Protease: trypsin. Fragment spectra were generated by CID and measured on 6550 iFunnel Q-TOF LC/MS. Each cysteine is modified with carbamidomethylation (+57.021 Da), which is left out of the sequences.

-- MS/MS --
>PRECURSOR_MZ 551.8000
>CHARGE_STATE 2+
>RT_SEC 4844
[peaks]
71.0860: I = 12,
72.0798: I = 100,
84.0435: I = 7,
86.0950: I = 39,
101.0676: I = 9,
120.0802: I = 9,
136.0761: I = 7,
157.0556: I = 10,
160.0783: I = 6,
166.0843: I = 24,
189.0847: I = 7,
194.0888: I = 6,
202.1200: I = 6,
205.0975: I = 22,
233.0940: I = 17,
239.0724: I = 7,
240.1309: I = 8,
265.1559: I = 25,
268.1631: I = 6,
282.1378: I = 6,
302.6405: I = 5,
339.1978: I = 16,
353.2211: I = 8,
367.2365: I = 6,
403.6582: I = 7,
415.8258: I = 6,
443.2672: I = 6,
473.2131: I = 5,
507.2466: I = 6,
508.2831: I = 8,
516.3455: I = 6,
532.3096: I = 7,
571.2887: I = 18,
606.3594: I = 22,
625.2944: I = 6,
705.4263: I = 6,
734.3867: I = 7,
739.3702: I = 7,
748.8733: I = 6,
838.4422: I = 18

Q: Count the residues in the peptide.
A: 11 residues.

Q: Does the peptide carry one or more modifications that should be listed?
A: No modification to report.

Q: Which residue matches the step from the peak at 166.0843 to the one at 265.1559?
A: A residue mass of 99.0684, that of valine (V), matches the observed gap of 99.0716.

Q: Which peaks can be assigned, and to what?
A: 166.0843 y(1) +F; 265.1559 y(2) +V; 532.3096 y(5) +PAV; 233.0940 b(2) +TM; 571.2887 b(6); 739.3702 b(8) +PA; 838.4422 b(9) +V; 205.0975 a(2); 240.1309 internal PAA; 268.1631 internal AVP; 339.1978 internal PAAV; 72.0798 V immonium; 120.0802 F immonium

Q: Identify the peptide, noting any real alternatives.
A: TMPAAVPAVVF, confident

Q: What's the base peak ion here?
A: Peak m/z 72.0798 -> V immonium: the immonium ion of valine.

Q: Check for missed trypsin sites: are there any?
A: Missed cleavages: none.

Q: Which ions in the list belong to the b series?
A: b2, b6, b8 and b9.